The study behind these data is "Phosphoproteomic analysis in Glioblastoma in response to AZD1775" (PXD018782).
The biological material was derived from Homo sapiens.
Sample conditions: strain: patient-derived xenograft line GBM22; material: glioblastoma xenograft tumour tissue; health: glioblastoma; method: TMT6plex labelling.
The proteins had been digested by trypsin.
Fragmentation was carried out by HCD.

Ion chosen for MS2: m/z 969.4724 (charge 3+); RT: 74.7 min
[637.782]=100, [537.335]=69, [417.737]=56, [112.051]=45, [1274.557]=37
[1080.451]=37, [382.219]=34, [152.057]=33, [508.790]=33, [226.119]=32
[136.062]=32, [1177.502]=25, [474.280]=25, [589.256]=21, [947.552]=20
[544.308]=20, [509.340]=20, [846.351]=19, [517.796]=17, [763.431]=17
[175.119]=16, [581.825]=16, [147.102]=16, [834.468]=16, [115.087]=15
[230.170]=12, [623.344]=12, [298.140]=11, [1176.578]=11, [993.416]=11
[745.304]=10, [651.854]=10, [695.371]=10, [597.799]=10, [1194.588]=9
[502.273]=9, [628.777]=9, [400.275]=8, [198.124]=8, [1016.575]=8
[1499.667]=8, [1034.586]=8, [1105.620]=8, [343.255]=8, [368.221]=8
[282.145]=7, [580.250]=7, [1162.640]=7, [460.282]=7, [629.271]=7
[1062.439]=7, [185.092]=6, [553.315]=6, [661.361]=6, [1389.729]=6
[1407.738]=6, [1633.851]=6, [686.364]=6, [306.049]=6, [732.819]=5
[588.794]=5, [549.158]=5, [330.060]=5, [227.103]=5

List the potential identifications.
(tmt)-LGHPEALSAGTGSPQPPSFTY(ph)AQQR (99%)

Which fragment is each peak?
175.119: y1
502.273: y4
745.304: y5
846.351: y6
993.416: y7
1080.451: y8
1177.502: y9
589.256: y9 2+
1274.557: y10
637.782: y10 2+
1499.667: y12
343.255: b1
400.275: b2
537.335: b3
763.431: b5
382.219: b5 2+
834.468: b6
417.737: b6 2+
947.552: b7
474.280: b7 2+
1034.586: b8
517.796: b8 2+
1105.620: b9
553.315: b9 2+
1162.640: b10
581.825: b10 2+
1407.738: b13
1062.439: y8-H2O
580.250: y9-H2O 2+
628.777: y10-H2O 2+
629.271: y10-NH3 2+
1016.575: b8-H2O
508.790: b8-H2O 2+
544.308: b9-H2O 2+
623.344: b11-H2O 2+
651.854: b12-H2O 2+
1389.729: b13-H2O
695.371: b13-H2O 2+
509.340: a3
185.092: int. SP
198.124: int. PQ-CO
226.119: int. PQ
227.103: int. PE
282.145: int. PPS
298.140: int. PEA
230.170: intact tag

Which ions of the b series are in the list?
b1, b2, b3, b5, b6, b7, b8, b9, b10 and b13.